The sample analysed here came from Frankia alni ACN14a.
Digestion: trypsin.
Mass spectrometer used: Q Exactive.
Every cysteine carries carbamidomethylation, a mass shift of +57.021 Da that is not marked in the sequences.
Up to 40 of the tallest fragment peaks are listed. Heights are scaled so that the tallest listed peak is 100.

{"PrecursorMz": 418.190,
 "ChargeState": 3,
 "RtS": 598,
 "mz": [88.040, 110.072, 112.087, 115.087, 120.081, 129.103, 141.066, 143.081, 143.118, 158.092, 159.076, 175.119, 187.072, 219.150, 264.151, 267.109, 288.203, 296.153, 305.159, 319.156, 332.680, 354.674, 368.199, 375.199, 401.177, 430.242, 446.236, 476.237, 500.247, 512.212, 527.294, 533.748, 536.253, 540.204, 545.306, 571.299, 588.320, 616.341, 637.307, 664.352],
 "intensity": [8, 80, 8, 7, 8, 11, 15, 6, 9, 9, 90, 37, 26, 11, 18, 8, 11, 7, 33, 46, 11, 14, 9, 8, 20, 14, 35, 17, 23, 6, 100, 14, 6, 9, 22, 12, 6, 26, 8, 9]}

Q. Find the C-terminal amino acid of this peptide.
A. Residue: arginine (R).

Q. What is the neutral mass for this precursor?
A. 1251.548 Da = 3 × (m/z − 1.00728).

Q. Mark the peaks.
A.
88.04  a1
110.07  imm. H
112.09  imm. R-NH3
158.09  y1-NH3
159.08  a2
175.12  y1
187.07  b2
264.15  y5++
267.11  internal EH
332.68  y6++
430.24  y4
476.24  y9++
527.29  y5
533.75  y10++
664.35  y6

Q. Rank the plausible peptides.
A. DADGTEHPPTGR [99%]
Likely interfering peptide: ERDVHAVAAER (3+), giving y3 375.20, b3 401.18, y4 446.24, b4 500.25, y5 545.31, y6 616.34, b5 637.31